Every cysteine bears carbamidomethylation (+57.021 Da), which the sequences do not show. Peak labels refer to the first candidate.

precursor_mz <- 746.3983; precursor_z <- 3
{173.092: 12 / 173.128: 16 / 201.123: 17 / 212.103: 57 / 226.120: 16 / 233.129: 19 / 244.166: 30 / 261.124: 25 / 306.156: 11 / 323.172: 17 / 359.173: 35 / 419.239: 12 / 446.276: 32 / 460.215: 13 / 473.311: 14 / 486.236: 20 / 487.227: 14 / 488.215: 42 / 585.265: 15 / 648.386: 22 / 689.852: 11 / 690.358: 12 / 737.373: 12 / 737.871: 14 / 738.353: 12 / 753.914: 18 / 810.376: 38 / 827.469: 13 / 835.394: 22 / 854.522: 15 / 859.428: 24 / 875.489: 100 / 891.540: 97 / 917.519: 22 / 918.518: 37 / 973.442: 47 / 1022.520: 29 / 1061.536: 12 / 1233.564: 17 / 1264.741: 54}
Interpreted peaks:
  244.166 y2+ +PK
  473.311 y4+ +TK
  891.540 y8+
  446.276 y8++
  1264.741 y11+ +PYI
  875.489 y15++
  212.103 b2+ +PN
  359.173 b3+ +F
  488.215 b4+ +E
  585.265 b5+ +P
  810.376 b7+ +PQ
  973.442 b8+ +Y
  1233.564 b10+ +PY
  226.120 internal PQ
  233.129 internal YP-CO
  261.124 internal YP
  306.156 internal PAH
  323.172 internal PPQ
  419.239 internal IPAH
  486.236 internal PPQY
  648.386 internal PAHITK
Leading candidate: PNFEPPQYPYIPAHITKPK
Confidence: firm
Elemental formula: C108H157N25O27
Theoretical neutral mass: 2236.1681 Da
Cleavages seen: 10 of 18
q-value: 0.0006
Protein match: Cleavage and polyadenylation specificity factor subunit 5 (NUDT21, O43809)
Species: Homo sapiens
Neutral mass: 2236.173 Da
Stretches of unproven order: P1-N2, P6-Q7, P9-Y10, P12-I15, T16-K17, P18-K19

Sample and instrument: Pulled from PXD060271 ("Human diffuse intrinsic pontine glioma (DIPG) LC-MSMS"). Species of origin: Homo sapiens. Digested with trypsin. Tandem mass spectra were obtained on Q Exactive HF by means of HCD fragmentation.